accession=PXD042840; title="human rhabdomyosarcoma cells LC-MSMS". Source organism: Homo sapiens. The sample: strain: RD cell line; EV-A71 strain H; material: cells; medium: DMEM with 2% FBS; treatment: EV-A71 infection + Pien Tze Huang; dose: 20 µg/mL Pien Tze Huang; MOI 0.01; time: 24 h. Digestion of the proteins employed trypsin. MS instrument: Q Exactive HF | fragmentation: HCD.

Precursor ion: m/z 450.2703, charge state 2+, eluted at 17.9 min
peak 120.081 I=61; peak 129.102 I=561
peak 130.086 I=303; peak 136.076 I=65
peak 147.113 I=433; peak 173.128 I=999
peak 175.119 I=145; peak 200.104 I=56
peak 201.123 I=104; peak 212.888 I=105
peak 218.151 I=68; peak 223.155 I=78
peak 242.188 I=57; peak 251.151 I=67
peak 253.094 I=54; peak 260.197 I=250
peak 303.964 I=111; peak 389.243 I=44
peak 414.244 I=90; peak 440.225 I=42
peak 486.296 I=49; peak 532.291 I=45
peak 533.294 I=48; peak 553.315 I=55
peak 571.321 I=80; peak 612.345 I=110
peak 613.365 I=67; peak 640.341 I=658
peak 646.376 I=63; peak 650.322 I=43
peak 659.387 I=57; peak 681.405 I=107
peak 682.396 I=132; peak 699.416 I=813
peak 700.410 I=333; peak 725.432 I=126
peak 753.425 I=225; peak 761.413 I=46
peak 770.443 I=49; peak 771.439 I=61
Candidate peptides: {"SIGRPELK": "confident, 99%"}
Molecular formula: C39H70N12O12
Precursor mass error: +2.7 ppm
Explained intensity: 74%
Taxon: Homo sapiens
Residues the ladder does not order: S1-I2, G3-R4
What each peak is: 129.102 y1-18; 130.086 y1-17; 147.113 y1; 173.128 a2; 201.123 b2; 242.188 y2-18; 260.197 y2; 389.243 y3; 414.244 b4; 440.225 GRPE internal; 486.296 y4; 612.345 a6; 640.341 b6; 681.405 y6-18; 682.396 y6-17; 699.416 y6; 725.432 a7; 753.425 b7